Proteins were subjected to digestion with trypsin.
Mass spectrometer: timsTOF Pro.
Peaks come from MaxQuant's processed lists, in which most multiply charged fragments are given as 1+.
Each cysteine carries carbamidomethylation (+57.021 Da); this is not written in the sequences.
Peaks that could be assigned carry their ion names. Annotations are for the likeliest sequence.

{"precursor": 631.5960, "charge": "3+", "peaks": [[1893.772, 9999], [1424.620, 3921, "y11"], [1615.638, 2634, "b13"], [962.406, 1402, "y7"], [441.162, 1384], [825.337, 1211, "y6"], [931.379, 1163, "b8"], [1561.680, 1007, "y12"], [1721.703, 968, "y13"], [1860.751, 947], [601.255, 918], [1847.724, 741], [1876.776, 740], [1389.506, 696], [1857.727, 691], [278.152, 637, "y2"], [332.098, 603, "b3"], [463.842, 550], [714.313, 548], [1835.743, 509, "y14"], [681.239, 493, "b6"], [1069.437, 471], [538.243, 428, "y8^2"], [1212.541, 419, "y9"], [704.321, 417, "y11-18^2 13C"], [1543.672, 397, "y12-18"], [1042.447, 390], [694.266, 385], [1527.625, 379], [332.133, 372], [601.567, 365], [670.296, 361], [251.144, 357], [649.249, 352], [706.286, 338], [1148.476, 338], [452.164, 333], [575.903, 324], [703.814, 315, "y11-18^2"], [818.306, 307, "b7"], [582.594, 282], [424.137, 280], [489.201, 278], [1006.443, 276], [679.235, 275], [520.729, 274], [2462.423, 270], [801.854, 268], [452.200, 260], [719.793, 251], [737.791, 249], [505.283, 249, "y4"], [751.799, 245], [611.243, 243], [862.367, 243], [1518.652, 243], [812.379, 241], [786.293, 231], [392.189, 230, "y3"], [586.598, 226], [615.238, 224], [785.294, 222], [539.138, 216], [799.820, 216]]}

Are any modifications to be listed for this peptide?
No, nothing to report.

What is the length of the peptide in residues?
15 residues in total.

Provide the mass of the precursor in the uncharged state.
In daltons, 1891.766, from (m/z − 1.00728) × 3.

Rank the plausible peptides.
GNCHPDHLHCCINMK
Confidence in the match: almost certain

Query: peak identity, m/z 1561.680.
The ion observed at m/z 1561.680 is y12. It represents the last 12 residues (HPDHLHCCINMK), charge 1+.